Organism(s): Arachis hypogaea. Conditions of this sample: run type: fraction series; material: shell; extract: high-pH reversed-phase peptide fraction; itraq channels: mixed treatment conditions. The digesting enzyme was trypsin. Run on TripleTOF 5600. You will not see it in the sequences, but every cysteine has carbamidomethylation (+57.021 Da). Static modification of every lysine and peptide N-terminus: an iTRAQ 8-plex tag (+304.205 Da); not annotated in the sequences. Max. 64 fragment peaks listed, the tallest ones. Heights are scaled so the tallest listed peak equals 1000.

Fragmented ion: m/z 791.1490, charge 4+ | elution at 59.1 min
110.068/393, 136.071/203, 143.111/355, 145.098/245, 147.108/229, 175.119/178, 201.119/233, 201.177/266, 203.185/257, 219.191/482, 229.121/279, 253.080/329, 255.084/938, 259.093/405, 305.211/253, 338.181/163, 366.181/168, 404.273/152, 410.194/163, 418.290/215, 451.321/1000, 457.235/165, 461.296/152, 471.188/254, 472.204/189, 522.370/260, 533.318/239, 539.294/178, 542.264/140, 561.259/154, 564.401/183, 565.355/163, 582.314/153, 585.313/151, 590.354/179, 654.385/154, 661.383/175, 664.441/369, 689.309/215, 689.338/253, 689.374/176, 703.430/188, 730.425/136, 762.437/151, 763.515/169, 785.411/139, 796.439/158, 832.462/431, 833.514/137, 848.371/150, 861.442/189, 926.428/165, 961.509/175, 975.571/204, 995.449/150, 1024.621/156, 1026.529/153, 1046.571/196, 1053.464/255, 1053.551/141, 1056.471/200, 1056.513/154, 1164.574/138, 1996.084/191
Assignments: 175.119 y1, 305.211 whole tag, 418.290 b1, 533.318 b2, 590.354 b3, 661.383 y5, 703.430 b4, 832.462 b5, 861.442 y7, 1046.571 b7
First choice: LDGLEVDEEQTISDPELLAEIMEIR
Probability correct: 90%
Lower-ranked matches: n/a
PTMs: only the fixed ones; Theoretical neutral mass: 3160.6004 Da; Error: -10.6 ppm; Bonds covered: 9 of 24; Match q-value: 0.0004; Measured neutral mass: 3160.567 Da